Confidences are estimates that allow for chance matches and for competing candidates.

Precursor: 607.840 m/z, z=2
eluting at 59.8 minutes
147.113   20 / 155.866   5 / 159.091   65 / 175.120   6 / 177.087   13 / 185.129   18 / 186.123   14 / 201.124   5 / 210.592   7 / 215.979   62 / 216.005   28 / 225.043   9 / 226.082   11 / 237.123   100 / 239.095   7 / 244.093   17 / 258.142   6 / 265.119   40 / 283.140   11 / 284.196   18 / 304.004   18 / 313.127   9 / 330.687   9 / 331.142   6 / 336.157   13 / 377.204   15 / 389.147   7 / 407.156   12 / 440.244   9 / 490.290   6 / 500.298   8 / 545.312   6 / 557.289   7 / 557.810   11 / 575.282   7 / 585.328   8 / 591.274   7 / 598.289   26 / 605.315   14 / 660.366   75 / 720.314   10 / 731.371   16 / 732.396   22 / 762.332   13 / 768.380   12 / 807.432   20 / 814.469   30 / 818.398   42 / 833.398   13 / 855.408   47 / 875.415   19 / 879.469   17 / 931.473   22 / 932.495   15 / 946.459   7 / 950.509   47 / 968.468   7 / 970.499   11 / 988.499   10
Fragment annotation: {"818.398": "y7", "931.473": "y8", "284.196": "b3", "185.129": "b2", "731.371": "y6", "175.120": "y1", "545.312": "y4"}
Proposed peptide: LAVLSGELEQR
Certainty: 90%
Competing matches: nothing close
Molecular formula: C52H91N15O18
Calculated monoisotopic mass: 1213.6667 Da
Matched intensity: 11%
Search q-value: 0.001
From protein: Coiled-coil domain-containing protein 92 isoform X1 (ccdc92, A0AC58G838)
Taxon: Danio rerio
Measured neutral mass: 1213.665 Da
Residues the ladder does not order: L1-A2, G6-E7, L8-Q10

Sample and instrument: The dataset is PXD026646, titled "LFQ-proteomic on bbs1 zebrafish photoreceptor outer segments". Source species: Danio rerio. Sample details: material: photoreceptor outer segments (retina); genotype: bbs1 knockout; time: adult, 5 months; extract: sucrose gradient enriched outer segments. Proteolysis was carried out with trypsin. The instrument in this experiment was Q Exactive HF; ions were fragmented by HCD.